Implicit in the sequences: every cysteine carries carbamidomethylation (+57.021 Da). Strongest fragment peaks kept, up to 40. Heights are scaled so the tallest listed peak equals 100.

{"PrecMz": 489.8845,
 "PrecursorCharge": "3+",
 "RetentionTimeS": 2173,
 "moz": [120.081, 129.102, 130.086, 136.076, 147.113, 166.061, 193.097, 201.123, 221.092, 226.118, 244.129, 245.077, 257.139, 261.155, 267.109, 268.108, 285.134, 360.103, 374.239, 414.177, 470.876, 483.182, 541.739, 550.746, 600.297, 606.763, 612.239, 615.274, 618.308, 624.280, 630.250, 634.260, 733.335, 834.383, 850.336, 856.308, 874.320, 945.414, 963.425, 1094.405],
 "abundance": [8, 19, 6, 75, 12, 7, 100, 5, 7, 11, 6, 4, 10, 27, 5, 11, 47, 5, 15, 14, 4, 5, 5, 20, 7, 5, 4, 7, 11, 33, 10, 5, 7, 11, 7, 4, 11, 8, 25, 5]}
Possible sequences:
1. GYFHETDEDINK, 99%
Molecular formula: C64H90N16O24
Mass error: +0.2 ppm
Explained intensity: 89%
Bond coverage: 10 of 11
Order not shown by the fragments: E8-D9
Ion assignments:
ion	m/z
y1+ +K	147.113
y2+ +N	261.155
y3+ +I	374.239
y5+ +ED	618.308
y6+ +D	733.335
y7+ +T	834.383
y8+ +E	963.425
y9++ +H	550.746
y10++ +F	624.280
y11+++ +Y	470.876
b2+ +GY	221.092
b5+ +FHE	634.260
b7+ +TD	850.336
b9+ +ED	1094.405
y1-H2O+	129.102
y1-NH3+	130.086
y2-NH3+	244.129
y5-H2O+	600.297
y8-H2O+	945.414
y9-H2O++	541.739
y10-H2O++	615.274
a2+	193.097
int(DE)	245.077
int(FH-CO)	257.139
int(HE)	267.109
int(FH)	285.134
int(DED)	360.103
int(FHE)	414.177
int(HETD)	483.182
F immonium	120.081
Y immonium	136.076

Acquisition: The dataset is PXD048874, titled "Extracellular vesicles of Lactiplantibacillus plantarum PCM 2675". Sample conditions: organism: Lactiplantibacillus plantarum; strain: PCM 2675; material: extracellular vesicles; medium: MRS agar. Digestion of the proteins employed trypsin. Tandem mass spectra were obtained on Q Exactive HF.